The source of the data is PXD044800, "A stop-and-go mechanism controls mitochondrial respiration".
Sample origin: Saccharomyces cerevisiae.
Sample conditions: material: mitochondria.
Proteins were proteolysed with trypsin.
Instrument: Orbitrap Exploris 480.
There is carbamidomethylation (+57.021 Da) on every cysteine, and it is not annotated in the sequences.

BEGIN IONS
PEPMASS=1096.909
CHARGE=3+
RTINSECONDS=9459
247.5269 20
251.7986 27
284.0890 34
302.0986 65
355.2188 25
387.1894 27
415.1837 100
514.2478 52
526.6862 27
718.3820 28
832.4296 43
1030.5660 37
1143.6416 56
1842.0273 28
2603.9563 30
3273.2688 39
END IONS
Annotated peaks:
- 415.1837: b4
- 302.0986: b3
- 1143.6416: y10
- 514.2478: b5
- 832.4296: y7
- 1030.5660: y9
- 284.0890: b3-H2O
- 1842.0273: y18
- 718.3820: y6
- 387.1894: a4
Putative peptide: (+27.99)-ESGIVSTGNTFVAGVGAGITEAVLVVNPM(+15.99)EVVK, low
Observed mass: 3287.705 Da